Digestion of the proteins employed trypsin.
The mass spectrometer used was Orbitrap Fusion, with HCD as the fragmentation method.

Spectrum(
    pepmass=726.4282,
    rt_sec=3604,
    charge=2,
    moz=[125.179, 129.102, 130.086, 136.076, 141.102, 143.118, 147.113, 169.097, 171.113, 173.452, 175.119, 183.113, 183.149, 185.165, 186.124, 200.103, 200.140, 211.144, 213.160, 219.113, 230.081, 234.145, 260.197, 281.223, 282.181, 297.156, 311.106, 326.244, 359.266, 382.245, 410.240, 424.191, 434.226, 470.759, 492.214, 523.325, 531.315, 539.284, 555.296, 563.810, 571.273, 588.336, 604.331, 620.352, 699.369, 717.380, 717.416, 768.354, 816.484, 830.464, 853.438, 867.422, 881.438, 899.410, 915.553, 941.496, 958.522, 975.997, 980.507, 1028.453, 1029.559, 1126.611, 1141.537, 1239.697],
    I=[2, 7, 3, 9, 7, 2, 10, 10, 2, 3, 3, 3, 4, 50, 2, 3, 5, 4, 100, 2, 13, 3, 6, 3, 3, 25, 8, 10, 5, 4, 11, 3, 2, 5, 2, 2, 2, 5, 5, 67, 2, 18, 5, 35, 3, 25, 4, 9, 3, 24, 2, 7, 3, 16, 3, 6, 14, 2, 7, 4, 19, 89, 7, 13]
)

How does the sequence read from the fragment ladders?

Taking the precursor at m/z 726.4282 with its charge of 2+, we get a neutral mass of 1450.842 Da.

y fragments, read from the C-terminus, starting with one water and one proton (19.018):
y1 147.113: +128.095 = K
y2 260.197: +113.084 = L/I
y3 359.266: +99.069 = V
y5 531.315: +172.049 = a mass that would fit D + G
y6 588.336: +57.021 = G
y7 717.380: +129.044 = E
y8 830.464: +113.084 = L/I
y9 958.522: +128.058 = Q
y10 1029.559: +71.037 = A
y11 1126.611: +97.052 = P
y12 1239.697: +113.086 = L/I
The gap from the last y ion to the whole peptide (MH+) is 212.15, which corresponds to a mass that would fit L/I + V

Starting from a proton (1.007), the b series reads from the N-terminus:
b2 213.160: +212.153 = a mass that would fit L/I + V
b3 326.244: +113.084 = L/I

Putting the steps together: (212.153 Da)LPAQLEG(172.049 Da)VLK. This is not a full sequence. Leu and Ile weigh the same, so both are written L.

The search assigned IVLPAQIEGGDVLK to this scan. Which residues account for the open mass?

212.153 Da is IV, whose residues add up to 212.152.
172.049 Da is GD, whose residues add up to 172.048.
Calculated mass 1450.840 Da; observed 1450.842 Da.

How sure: 0.99
Peak annotations:
147.11	y1
260.20	y2
359.27	y3
531.32	y5
588.34	y6
717.38	y7
830.46	y8
958.52	y9
1029.56	y10
1126.61	y11
563.81	y11^2
1239.70	y12
620.35	y12^2
213.16	b2
326.24	b3
129.10	y1-18
130.09	y1-17
699.37	y7-18
941.50	y9-17
470.76	y9-18^2
555.30	y11-17^2
185.17	a2
141.10	internal PA-28
169.10	internal PA
183.15	internal LP-28
200.10	internal AQ
211.14	internal LP
282.18	internal LPA
297.16	internal PAQ
410.24	internal LPAQ
539.28	internal PAQIE
Probable second peptide in the scan: YM[Oxidation]IEPFYAMDR (2+, m/z 726.32): y1 175.12, b2 311.11, b3 424.19, y7 899.41, y8 1028.45, y9 1141.54